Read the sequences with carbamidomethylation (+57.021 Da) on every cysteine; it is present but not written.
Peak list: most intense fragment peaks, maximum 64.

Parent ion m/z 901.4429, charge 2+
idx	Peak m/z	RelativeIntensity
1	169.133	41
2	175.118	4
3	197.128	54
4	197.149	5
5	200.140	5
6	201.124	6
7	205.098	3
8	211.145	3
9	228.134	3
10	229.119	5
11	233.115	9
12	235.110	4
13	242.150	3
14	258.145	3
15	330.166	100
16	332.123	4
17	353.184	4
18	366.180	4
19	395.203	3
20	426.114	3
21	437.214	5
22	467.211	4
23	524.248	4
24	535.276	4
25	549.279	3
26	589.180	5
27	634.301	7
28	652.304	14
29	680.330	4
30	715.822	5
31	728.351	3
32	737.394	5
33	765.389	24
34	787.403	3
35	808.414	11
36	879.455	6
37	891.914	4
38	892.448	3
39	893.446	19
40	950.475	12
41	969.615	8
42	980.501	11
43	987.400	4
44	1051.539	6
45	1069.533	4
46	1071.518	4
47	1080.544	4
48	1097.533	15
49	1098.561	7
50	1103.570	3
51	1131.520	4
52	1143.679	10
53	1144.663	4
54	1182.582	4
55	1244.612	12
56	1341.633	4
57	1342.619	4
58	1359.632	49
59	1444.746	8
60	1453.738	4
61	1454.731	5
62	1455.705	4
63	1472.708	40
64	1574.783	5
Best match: DLHASQIQGFFDIPVD 99%
Calculated monoisotopic mass: 1800.8683 Da
Precursor error: +1.7 ppm
Intensity explained: 73%
Cleavages seen: 13 of 15
Termini: one end was not made by the enzyme
Stretches of unproven order: D1-L2, V15-D16
Ions assigned:
- 233.115: y2
- 330.166: y3
- 229.119: b2
- 366.180: b3
- 437.214: b4
- 524.248: b5
- 652.304: b6
- 765.389: b7
- 893.446: b8
- 950.475: b9
- 1097.533: b10
- 549.279: b10 2+
- 1244.612: b11
- 1359.632: b12
- 680.330: b12 2+
- 1472.708: b13
- 634.301: b6-H2O
- 1341.633: b12-H2O
- 1342.619: b12-NH3
- 1454.731: b13-H2O
- 1455.705: b13-NH3
- 728.351: b13-NH3 2+
- 201.124: a2
- 737.394: a7
- 892.448: prec-H2O 2+
- 169.133: PV-CO internal
- 197.128: PV internal
- 205.098: GF internal
- 211.145: IP internal
- 242.150: QI internal

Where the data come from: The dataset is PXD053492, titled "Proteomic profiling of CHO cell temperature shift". Species: Cricetulus griseus. Conditions of this sample: strain: CHO-K1 (monoclonal antibody producing); material: cells; medium: SFM-II; treatment: 37 °C (no shift). The protease used was trypsin. Acquisition: HCD on Orbitrap Eclipse.